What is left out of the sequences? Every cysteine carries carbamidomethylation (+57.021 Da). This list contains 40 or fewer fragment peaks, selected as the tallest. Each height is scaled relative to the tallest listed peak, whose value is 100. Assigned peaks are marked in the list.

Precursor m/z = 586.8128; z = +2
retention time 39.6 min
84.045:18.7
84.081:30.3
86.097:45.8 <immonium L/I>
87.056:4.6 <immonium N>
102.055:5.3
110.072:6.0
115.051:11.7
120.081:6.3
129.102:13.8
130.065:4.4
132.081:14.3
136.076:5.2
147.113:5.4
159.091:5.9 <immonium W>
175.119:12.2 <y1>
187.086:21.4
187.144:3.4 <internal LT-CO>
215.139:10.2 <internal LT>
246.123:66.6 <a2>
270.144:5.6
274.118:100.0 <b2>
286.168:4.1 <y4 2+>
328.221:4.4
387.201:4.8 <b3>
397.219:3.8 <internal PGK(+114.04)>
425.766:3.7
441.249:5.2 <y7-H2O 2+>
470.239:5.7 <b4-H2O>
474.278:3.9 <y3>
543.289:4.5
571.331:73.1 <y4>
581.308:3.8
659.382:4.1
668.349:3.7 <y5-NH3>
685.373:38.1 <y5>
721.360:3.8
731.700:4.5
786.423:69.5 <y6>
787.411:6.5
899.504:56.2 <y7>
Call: SWLTNPGK(+114.04)R
ID confidence: firm, 99%
Elemental formula: C51H81N17O15
Calculated mass: 1171.6098 Da
Error: +1.1 ppm
Protein's organism: Mus musculus
Observed mass: 1171.611 Da

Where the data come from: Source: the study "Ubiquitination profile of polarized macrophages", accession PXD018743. The sample derives from Mus musculus. Urea lysis, DTT reduction, iodoacetamide alkylation, trypsin digestion, C18 desalting, K-ε-GG antibody enrichment (PTMScan); nanoLC on 30 cm C18 column, Q Exactive Plus data-dependent top 10, positive mode. Recorded for this sample: material: macrophages; treatment: vehicle (PBS); extract: K-ε-GG ubiquitin remnant peptide enrichment. The protease here was trypsin. Fragmentation method: HCD.